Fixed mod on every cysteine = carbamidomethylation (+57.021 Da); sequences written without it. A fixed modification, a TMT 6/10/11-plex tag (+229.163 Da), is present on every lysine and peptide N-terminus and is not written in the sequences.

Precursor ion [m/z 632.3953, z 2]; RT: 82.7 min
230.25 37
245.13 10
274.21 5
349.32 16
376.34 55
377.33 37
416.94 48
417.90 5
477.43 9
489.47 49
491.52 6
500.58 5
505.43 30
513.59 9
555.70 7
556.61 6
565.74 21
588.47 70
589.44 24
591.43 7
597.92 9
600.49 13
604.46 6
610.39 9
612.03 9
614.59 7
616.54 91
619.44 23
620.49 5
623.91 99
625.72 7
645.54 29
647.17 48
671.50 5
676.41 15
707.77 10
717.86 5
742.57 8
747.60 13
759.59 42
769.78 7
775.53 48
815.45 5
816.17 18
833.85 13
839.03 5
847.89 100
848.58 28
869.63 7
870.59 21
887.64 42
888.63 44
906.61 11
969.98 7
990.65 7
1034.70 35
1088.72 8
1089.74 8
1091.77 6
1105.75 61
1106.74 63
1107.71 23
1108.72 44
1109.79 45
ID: FQNGVLK
Assignment confidence: 0.99
Chemical formula: C53[13C]8H100N12[15N]2O14
Mass error: +0.6 ppm
Share of listed intensity explained: 35%
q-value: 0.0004
Stretches of unproven order: none
Labelled peaks: y(3) at 588.47, y(1) at 376.34, y(2) at 489.47, b(5) at 775.53, b(6) at 888.63, y(5) at 759.59, y(6) at 887.64, b(2) at 505.43, y(4) at 645.54, y(3) isotope at 589.44, b(3) at 619.44, b(6)-H2O or y(6)-NH3 at 870.59, a(1) at 349.32, b(4) at 676.41, a(2) at 477.43, y(5)-NH3 at 742.57, a(3) at 591.43, y(6)-H2O at 869.63, b(3) isotope at 620.49

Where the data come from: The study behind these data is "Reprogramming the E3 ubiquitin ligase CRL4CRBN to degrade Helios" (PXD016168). Source organism: Homo sapiens. The sample: run type: fraction series; strain: Jurkat; material: cells; health: T-cell acute lymphoblastic leukemia cell line; time: 4 hours; tmt channels: vehicle (DMSO) x3, ALV1 1 µM, ALV2 1 µM; fraction: 13. The protease used was trypsin. Acquisition details: instrument Orbitrap Fusion Lumos, fragmentation CID. Fragment tolerance: 0.5 m/z.